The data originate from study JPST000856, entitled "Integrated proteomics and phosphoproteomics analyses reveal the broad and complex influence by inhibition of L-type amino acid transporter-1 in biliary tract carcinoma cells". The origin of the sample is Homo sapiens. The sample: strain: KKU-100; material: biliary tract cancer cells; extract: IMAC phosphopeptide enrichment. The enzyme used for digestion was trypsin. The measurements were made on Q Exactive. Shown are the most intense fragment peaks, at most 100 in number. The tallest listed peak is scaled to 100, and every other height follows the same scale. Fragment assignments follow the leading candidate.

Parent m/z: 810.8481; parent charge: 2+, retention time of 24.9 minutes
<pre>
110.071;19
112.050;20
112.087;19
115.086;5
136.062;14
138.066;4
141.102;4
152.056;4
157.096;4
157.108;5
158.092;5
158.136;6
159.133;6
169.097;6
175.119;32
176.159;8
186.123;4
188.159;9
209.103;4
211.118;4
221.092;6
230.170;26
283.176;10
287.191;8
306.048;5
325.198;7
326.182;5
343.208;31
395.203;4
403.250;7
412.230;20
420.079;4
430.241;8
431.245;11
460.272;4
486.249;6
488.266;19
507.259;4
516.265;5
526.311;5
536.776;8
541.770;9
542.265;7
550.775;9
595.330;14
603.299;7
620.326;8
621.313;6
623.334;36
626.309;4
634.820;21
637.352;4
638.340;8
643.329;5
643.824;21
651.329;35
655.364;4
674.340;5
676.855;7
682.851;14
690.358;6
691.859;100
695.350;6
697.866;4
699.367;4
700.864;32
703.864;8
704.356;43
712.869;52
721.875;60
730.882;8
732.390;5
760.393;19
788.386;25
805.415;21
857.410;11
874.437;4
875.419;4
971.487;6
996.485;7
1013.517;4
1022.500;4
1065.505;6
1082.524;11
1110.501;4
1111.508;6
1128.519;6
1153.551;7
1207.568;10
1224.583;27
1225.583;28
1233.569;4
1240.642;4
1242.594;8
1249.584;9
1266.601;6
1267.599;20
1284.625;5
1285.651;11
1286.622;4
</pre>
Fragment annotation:
ion	m/z
y1 +R	175.119
y3 +PA	343.208
b1 +(+229.16)-G	287.191
b3 +GS	431.245
b4 +G	488.266
b5 +Y	651.329
b6 +H	788.386
y1-H2O	157.108
y1-NH3	158.092
y3-H2O	325.198
y3-NH3	326.182
y4-H3PO4	412.230
b7-H3PO4	857.410
b8-H3PO4	1013.517
b8-H3PO4 2+	507.259
a3	403.250
a4	460.272
a5	623.334
a6	760.393
H immonium	110.071
R-NH3 immonium	112.087
cleaved tag	230.170
Proposed sequence: (+229.16)-GGSGYHS(+79.97)RS(+79.97)PAR (very strong)
Chemical formula: C58[13C]4H100N21[15N]O25P2; Calculated mass: 1619.6810 Da; Matched intensity: 29%; Backbone bonds with an ion: 7 of 11; Protein: Serine/arginine repetitive matrix protein 2 (SRRM2, Q9UQ35); Residues: 1816-1827; Taxon: Homo sapiens; Measured neutral mass: 1619.682 Da; Order not fixed by the main ion series: G2-S3, S7-S9, P10-A11